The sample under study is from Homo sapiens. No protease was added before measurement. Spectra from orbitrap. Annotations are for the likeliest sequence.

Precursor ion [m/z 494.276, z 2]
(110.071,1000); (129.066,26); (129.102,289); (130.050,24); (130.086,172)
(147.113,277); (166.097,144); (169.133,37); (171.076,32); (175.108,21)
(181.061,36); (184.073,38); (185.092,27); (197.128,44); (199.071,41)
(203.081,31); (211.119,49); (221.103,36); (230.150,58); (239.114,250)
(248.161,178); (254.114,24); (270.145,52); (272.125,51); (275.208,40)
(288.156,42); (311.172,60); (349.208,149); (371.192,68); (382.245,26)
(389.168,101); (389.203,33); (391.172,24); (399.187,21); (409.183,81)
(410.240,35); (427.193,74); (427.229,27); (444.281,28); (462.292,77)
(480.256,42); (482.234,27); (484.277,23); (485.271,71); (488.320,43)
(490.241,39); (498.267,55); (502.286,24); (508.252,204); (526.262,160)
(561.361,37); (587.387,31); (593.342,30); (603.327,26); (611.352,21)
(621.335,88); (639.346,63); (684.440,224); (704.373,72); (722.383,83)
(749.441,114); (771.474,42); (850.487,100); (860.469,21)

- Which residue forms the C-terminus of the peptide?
  Lysine, symbol K.

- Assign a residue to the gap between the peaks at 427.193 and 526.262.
  A gap of 99.069 fits valine (V), residue mass 99.068.

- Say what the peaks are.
  110.071 = Imm-H, 129.102 = y1-H2O, 130.086 = y1-NH3, 147.113 = y1, 211.119 = a2, 221.103 = b2-H2O, 230.150 = y2-H2O, 239.114 = b2, 248.161 = y2, 270.145 = int. STV-H2O, 288.156 = int. STV, 311.172 = b6-H2O++, 349.208 = y3, 389.203 = int. TSTV, 409.183 = b4-H2O, 427.193 = b4, 444.281 = y4-H2O, 462.292 = y4, 485.271 = precursor-H2O++, 498.267 = a5, 508.252 = b5-H2O, 526.262 = b5, 561.361 = y5, 611.352 = a6, 621.335 = b6-H2O, 639.346 = b6, 722.383 = b7-H2O, 749.441 = y7, 850.487 = y8

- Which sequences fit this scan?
  HTSTVLTTK
Reliability: 0.99